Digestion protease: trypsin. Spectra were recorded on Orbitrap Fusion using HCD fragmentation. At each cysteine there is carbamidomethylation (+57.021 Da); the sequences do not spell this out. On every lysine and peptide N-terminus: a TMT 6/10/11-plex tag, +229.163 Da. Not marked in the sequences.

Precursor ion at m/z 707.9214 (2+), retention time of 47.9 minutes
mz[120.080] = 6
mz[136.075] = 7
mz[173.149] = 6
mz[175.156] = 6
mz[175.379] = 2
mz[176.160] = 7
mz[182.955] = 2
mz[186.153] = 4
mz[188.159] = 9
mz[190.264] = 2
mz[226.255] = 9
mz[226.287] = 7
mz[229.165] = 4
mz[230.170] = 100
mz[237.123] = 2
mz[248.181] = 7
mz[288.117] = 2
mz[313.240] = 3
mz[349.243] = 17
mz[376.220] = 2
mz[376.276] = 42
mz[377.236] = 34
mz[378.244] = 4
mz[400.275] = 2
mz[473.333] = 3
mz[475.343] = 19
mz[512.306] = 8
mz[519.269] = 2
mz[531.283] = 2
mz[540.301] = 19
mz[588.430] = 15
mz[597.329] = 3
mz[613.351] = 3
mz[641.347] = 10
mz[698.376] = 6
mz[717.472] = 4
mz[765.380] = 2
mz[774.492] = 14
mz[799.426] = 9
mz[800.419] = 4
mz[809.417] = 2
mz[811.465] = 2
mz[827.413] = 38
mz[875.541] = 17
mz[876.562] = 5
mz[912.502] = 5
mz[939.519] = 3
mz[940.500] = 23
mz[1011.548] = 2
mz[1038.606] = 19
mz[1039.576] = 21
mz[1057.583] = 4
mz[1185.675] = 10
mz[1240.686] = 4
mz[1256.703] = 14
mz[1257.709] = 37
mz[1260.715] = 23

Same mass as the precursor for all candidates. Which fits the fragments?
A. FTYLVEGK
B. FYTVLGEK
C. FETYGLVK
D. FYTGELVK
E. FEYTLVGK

Best fit: D
Number of matched b and y ions: 6 for A, 8 for B, 8 for C, 14 for D and 4 for E.

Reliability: 0.99
Identified fragments: 120.080 is Imm-F, 136.075 is Imm-Y, 230.170 is intact tag, 288.117 is TGE internal, 349.243 is a1, 376.276 is y1, 377.236 is b1, 475.343 is y2, 512.306 is a2, 540.301 is b2, 588.430 is y3, 613.351 is a3, 641.347 is b3, 698.376 is b4, 717.472 is y4, 774.492 is y5, 827.413 is b5, 875.541 is y6, 912.502 is a6, 940.500 is b6, 1038.606 is y7, 1039.576 is b7